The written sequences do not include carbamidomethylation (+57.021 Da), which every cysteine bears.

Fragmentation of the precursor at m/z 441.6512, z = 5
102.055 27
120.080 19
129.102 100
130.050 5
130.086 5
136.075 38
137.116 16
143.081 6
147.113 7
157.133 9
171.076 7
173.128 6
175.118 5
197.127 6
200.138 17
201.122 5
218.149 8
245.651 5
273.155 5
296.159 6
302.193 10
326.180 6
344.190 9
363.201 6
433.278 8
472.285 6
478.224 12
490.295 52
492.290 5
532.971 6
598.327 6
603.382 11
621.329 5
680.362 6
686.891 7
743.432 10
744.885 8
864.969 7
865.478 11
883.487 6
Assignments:
147.113,y1
218.149,y2
433.278,y4
490.295,y5
245.651,y5 2+
603.382,y6
302.193,y6 2+
686.891,y12 2+
743.432,y13 2+
864.969,y15 2+
296.159,b5 2+
129.102,y1-H2O
130.086,y1-NH3
200.138,y2-H2O
201.122,y2-NH3
472.285,y5-H2O
157.133,a2
273.155,GSK internal
344.190,GSKA internal
363.201,AKY internal
478.224,AKYN[+0.9840] internal
102.055,E immonium
136.075,Y immonium
865.478,y15 2+ M+1
Best hit: LAKYN[+0.9840]QLLRIEEELGSKAK
Match probability: 0.80
Lower-ranked matches: LAKYNQ[+0.9840]LLRIEEELGSKAK (0.15)
Positional isomers that this scan does not fully resolve.
From protein: Alpha-enolase (ENO1, P06733); Residues: 404-422; Taxon: Homo sapiens; Observed mass: 2203.220 Da

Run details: The origin of the sample is Homo sapiens. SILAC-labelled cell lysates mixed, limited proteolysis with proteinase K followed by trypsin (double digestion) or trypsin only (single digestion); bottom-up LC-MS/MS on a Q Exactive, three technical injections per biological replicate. The sample: material: cell lysate; method: SILAC, Q Exactive; silac pair: MCF-10A vs MCF-7. The proteins were cleaved with trypsin. For these spectra the fragmentation method was HCD.